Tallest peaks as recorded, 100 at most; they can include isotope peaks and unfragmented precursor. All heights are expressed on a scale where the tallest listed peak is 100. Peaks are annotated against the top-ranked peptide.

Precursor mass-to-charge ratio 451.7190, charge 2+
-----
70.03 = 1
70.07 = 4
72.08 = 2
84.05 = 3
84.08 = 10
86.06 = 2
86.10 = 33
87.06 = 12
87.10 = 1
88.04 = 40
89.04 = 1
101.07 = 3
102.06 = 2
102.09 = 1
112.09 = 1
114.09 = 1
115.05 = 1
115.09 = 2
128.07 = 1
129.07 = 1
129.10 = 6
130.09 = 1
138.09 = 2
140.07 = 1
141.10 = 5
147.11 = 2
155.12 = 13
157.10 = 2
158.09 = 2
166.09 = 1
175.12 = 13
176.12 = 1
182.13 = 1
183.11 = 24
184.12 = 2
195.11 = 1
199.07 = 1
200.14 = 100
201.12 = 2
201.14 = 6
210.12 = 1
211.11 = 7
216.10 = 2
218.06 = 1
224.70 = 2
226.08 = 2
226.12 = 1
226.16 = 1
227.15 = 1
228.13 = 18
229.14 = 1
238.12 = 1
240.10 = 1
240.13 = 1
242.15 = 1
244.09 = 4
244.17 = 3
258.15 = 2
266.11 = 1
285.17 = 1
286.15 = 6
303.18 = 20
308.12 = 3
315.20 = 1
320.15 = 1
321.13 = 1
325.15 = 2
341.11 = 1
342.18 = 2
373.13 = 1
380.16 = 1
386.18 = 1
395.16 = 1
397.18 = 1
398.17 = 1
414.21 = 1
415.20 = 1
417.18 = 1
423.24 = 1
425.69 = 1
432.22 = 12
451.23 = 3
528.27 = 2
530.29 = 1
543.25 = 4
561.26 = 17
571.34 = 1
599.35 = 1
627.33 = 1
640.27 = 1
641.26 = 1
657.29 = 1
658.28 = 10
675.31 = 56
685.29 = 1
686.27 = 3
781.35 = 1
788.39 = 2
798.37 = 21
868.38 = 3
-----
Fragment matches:
y1	175.12
y2	303.18
y3	432.22
y4	561.26
y5	675.31
y6	788.39
b2	228.13
b3	342.18
y1-17	158.09
y2-18	285.17
y2-17	286.15
y3-18	414.21
y4-18	543.25
y5-18	657.29
y5-17	658.28
y6-17^2	386.18
b2-18	210.12
b2-17	211.11
b3-17	325.15
a1	87.06
a2	200.14
int. NE-28	216.10
int. NE-18	226.08
int. NE	244.09
int. NEE	373.13
E-18 immonium	84.05
L/I immonium	86.10
Q immonium	101.07
E immonium	102.06
R-17 immonium	112.09
L/I immonium isotope	87.10
y1 isotope	176.12
a2 isotope	201.14
b2 isotope	229.14
Plausible peptides:
* NLNEEQR 0.99
PTMs: none; Chemical formula: C35H59N13O15; Theoretical neutral mass: 901.4254 Da; Mass error: -2.1 ppm; Intensity explained: 64%; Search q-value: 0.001; Observed mass: 901.423 Da; Specificity: one end was not made by the enzyme

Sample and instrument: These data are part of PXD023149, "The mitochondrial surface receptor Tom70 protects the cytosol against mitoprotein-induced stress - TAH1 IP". Sampled organism(s): Saccharomyces cerevisiae. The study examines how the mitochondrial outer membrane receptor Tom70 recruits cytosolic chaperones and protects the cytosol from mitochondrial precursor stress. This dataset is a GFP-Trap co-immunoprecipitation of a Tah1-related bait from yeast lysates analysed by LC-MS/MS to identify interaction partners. Conditions of this sample: material: cell lysate; extract: GFP-Trap immunoprecipitate. Proteins were proteolysed with trypsin. Instrument for these spectra: Q Exactive HF. Charge deconvolution was applied to those fragments whose charge was readable.